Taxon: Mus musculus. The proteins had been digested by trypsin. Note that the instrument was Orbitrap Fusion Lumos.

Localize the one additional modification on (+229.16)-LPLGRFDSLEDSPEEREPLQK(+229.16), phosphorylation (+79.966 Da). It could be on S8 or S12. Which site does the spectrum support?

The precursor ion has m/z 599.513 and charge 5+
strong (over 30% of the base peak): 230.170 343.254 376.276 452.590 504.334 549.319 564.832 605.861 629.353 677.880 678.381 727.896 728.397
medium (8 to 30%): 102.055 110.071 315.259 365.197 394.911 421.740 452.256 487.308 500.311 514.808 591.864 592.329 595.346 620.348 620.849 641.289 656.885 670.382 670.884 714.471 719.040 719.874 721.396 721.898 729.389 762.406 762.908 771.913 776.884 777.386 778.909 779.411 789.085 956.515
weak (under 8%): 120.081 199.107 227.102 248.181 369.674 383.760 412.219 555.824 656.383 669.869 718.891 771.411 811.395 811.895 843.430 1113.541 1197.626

The site is S8: (+229.16)-LPLGRFDS(+79.97)LEDSPEEREPLQK(+229.16). The site that agrees with y10(2+) at 721.396, b11(2+) at 776.884 and y11(2+) at 778.909 is S8 and not S12.

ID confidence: very high, 99%
Labelled peaks: 102.06 (imm. E), 120.08 (imm. F), 199.11 (int. PE-28), 227.10 (int. PE), 230.17 (cleaved tag), 315.26 (a1), 343.25 (b1), 376.28 (y1), 383.76 (b5(2+)), 452.26 (y9(3+)), 452.59 (y9(3+) M+1), 487.31 (y2-17), 500.31 (y6(2+)), 504.33 (y2), 514.81 (b7(2+)), 549.32 (b8-98(2+)), 555.82 (y7-18(2+)), 564.83 (y7(2+)), 605.86 (b9-98(2+)), 620.35 (y8-18(2+)), 620.85 (y8-18(2+) M+1), 629.35 (y8(2+)), 641.29 (int. PEERE), 670.38 (b10-98(2+)), 670.88 (b10-98(2+) M+1), 677.88 (y9(2+)), 678.38 (y9(2+) M+1), 714.47 (y4), 721.40 (y10(2+)), 721.90 (y10(2+) M+1), 727.90 (b11-98(2+)), 728.40 (b11-98(2+) M+1), 771.41 (b12-98(2+)), 776.88 (b11(2+)), 777.39 (b11(2+) M+1), 778.91 (y11(2+)), 779.41 (y11(2+) M+1), 811.40 (b12-18(2+)), 811.90 (b12-18(2+) M+1), 843.43 (y12(2+))